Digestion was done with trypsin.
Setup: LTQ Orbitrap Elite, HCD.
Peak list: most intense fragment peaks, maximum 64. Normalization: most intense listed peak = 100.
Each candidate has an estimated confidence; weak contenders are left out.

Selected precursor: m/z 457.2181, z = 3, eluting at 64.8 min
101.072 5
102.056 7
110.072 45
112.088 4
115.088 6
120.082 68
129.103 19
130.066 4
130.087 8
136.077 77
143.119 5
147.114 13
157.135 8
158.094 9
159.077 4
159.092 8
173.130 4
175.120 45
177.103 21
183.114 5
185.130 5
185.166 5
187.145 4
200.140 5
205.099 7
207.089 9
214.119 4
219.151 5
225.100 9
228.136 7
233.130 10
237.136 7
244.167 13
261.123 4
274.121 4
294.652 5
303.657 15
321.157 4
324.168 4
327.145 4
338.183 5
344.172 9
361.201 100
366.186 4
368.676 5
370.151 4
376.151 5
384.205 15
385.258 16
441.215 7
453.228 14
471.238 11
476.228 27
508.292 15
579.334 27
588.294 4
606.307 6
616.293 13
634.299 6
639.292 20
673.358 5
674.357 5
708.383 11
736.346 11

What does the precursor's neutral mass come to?
1368.632 Da, i.e. (m/z − 1.00728) × 3.

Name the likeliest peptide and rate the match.
FVHSYPYDWR
Confidence in the match: confident
Not ruled out: none found

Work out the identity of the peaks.
- 110.072: imm H
- 112.088: imm R-NH3
- 120.082: imm F
- 136.077: imm Y
- 158.094: y1-NH3
- 159.092: imm W
- 175.120: y1
- 207.089: int(HS-H2O)
- 219.151: a2
- 225.100: int(HS)
- 233.130: int(YP-CO)
- 237.136: int(VH)
- 261.123: int(YP)
- 324.168: int(VHS)
- 344.172: y2-NH3
- 361.201: y2
- 368.676: y5++
- 376.151: int(PYD)
- 384.205: b3
- 453.228: b4-H2O
- 471.238: b4
- 476.228: y3
- 606.307: a5
- 616.293: b5-H2O
- 634.299: b5
- 639.292: y4
- 736.346: y5

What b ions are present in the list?
b3, b4 and b5.

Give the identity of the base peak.
m/z 361.201 is labelled y2, which refers to the last 2 residues (WR), charge 1+.

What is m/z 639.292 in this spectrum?
The m/z 639.292 peak is y4, meaning the last 4 residues (YDWR), charge 1+.